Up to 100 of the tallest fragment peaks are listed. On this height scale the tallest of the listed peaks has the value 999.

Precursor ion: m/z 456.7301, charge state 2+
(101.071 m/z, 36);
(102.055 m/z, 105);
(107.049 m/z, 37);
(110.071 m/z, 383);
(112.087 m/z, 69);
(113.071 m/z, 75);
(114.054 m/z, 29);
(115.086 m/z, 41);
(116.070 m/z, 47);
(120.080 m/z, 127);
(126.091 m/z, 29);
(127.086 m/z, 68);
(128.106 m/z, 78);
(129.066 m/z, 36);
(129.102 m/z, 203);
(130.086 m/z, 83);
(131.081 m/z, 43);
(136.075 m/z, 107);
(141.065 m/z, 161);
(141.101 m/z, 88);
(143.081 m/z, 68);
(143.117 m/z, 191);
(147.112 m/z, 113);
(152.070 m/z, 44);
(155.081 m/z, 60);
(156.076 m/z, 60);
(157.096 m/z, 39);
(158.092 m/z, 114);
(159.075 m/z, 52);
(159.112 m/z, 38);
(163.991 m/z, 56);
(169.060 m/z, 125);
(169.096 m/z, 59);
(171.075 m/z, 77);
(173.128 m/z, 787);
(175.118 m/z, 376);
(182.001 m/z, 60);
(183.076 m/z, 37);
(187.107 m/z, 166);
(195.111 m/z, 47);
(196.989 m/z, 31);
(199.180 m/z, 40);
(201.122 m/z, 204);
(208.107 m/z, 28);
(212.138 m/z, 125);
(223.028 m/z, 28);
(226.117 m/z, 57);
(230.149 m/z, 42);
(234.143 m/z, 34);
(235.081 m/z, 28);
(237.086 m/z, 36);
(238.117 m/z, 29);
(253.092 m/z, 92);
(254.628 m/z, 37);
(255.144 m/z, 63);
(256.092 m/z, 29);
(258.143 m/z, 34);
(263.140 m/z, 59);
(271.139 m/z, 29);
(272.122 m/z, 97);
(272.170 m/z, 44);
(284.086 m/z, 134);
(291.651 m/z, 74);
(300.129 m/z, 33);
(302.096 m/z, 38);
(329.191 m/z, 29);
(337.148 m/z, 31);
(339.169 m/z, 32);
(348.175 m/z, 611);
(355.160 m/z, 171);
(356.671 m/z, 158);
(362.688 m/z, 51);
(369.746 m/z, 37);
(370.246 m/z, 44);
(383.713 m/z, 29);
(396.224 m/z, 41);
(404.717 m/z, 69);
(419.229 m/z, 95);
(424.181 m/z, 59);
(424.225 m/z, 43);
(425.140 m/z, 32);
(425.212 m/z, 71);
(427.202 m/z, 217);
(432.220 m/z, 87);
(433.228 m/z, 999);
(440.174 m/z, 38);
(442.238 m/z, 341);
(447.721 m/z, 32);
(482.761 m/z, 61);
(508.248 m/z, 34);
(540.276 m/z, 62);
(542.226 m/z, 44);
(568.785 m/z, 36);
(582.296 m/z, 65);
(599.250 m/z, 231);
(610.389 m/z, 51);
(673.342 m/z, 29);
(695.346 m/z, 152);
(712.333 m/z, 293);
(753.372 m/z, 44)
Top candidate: SILGDHDR
Estimated confidence: fairly confident
Chemical formula: C37H61N13O14
Monoisotopic mass: 911.4461 Da
Precursor mass error: -0.5 ppm
Matched intensity: 29%
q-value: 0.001
Species: Brugia malayi
Residues the ladder does not order: S1-I2, H6-D7
Fragment annotation:
110.071: imm(H)
112.087: imm(R-NH3)
158.092: y1-NH3
173.128: a2
175.118: y1
201.122: b2
300.129: y5 2+
356.671: y6 2+
425.140: internal-GDHD
427.202: y3
447.721: parent-H2O 2+
542.226: y4
599.250: y5
712.333: y6

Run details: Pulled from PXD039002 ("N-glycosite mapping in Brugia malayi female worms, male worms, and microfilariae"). Source species: Brugia malayi. The study maps N-linked glycosylation sites across the proteome of the filarial parasite Brugia malayi at three host stages: adult female worms, adult male worms and microfilariae. Tryptic peptides were deglycosylated with PNGase F in 18O water, either without enrichment (total) or after Fbs1-GYR enrichment of N-glycopeptides. Each stage sample was a pooled lysate analysed in technical triplicate. Sample conditions: material: microfilariae; time: microfilariae; treatment: PNGase F deglycosylation in 18O water; extract: total tryptic peptides (no enrichment). The protease here was trypsin. The measurements used Q Exactive as the mass spectrometer and HCD for fragmentation.